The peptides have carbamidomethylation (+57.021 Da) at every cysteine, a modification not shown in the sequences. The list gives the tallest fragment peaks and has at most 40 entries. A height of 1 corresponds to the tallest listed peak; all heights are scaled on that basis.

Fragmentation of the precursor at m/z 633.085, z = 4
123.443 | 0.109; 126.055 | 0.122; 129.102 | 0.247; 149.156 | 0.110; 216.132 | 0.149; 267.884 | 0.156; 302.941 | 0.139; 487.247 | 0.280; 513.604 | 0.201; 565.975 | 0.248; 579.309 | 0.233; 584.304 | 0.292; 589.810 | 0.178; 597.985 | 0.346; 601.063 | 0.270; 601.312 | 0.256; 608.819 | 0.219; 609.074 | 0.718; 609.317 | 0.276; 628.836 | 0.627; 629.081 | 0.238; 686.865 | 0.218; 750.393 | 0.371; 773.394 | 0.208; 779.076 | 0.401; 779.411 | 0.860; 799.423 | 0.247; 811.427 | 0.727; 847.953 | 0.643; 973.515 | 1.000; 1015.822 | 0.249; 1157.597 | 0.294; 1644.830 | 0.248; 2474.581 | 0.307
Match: PPSSSKPGPPPQSKPNSSFRPPQK
How sure: 90%
Alternative assignments: none found
Theoretical neutral mass: 2528.3136 Da
Intensity explained: 53%
Observed mass: 2528.311 Da
Peak identities: 129.102 -> y(1)-H2O, 216.132 -> internal SK, 487.247 -> internal PSSSK, 584.304 -> b(6), 597.985 -> y(16)(3+), 608.819 -> y(23)(4+), 686.865 -> b(14)(2+), 779.076 -> y(22)(3+), 779.411 -> y(22)(3+) iso1, 799.423 -> y(14)(2+), 811.427 -> y(23)(3+), 847.953 -> y(15)(2+), 973.515 -> y(18)(2+), 1157.597 -> b(12)

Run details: Derived from Homo sapiens. Which fragmentation method? HCD.